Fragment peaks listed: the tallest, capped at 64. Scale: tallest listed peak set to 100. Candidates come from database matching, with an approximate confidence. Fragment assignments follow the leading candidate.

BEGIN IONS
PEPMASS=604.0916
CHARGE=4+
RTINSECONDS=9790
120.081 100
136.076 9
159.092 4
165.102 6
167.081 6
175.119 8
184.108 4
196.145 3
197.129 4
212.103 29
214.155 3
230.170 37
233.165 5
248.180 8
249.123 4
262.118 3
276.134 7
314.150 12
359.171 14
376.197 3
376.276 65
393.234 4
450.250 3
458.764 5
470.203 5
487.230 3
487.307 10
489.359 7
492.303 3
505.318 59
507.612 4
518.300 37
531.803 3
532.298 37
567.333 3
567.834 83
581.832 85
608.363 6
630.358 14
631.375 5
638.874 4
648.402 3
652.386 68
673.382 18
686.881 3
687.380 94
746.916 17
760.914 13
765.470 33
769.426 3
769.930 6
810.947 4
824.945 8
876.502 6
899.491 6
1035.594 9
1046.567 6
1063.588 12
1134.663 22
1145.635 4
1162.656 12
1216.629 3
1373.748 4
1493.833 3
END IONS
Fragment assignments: y1 +K[TMT6plex] (376.28), y2 +E (505.32), y3 +F (652.39), y4 +L (765.47), b1 +[TMT6plex]-Y (393.23), b2 +V (492.30), b3 +R (648.40), b7++ (458.76), b8 +F (1063.59), b8++ (532.30), b9 +V (1162.66), b9++ (581.83), b10++ +P (630.36), b11 +N (1373.75), b11++ (687.38), b12++ +F (760.91), b13++ +Q (824.95), y2-H2O (487.31), y5-NH3 (876.50), b3-NH3 (631.38), b7-NH3 (899.49), b7-NH3++ (450.25), b8-NH3 (1046.57), b9-NH3 (1145.64), a8 (1035.59), a9 (1134.66), internal PN-CO (184.11), internal VP (197.13), internal PN (212.10), internal NF (262.12), internal FQ (276.13), internal PNF (359.17), internal PNFQ (487.23), imm F (120.08), imm Y (136.08), cleaved tag (230.17)
Peptide matches:
1. [TMT6plex]-YVRPGGGFVPNFQLFEK[TMT6plex] (0.99)
Monoisotopic mass: 2412.3360 Da
Precursor mass error: +0.5 ppm
Intensity explained: 75%
Backbone bonds with an ion: 13 of 16
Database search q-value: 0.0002
Organism: Homo sapiens
Residues whose order the peaks leave open: P4-G7

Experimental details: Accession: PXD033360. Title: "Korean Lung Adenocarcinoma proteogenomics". This sample is of Homo sapiens origin. Sample conditions: material: lung tissue; clinical group: never-smoker lung adenocarcinoma without EGFR or ALK alteration; extract: tryptic peptides, high-pH reversed-phase fraction, global proteome; fraction: 1. The peptides result from digestion with trypsin. Tandem mass spectra were obtained on Q Exactive by means of HCD fragmentation.